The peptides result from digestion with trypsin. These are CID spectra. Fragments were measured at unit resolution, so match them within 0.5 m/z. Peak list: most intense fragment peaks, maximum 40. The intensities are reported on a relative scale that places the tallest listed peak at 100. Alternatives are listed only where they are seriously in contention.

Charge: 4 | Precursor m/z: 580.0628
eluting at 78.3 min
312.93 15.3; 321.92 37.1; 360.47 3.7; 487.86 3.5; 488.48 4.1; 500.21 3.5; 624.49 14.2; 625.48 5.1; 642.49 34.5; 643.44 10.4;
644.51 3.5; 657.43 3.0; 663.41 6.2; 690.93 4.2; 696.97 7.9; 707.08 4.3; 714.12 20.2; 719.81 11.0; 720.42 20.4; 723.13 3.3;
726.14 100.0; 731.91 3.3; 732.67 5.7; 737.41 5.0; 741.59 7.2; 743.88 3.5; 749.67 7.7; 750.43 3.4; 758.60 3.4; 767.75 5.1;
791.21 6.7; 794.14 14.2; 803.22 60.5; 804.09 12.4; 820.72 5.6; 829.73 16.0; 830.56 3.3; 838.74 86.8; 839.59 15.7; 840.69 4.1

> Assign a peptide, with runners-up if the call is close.
AASTGHLVVSTLHTNDAPGTVIR (99%)

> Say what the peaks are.
642.49	y6
321.92	y6^2+
741.59	y14^2+
791.21	y15^2+
726.14	y21^3+
737.41	b8
803.22	b16^2+
838.74	b17^2+
624.49	y6-H2O
794.14	b16-H2O^2+
625.48	y6-H2O isotope
643.44	y6 isotope

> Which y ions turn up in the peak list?
y6, y14, y15 and y21.

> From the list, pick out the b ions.
b8, b16 and b17.

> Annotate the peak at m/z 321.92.
What appears at m/z 321.92 is y6^2+, namely the last 6 residues (PGTVIR), charge 2+.

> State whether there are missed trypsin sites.
It has none.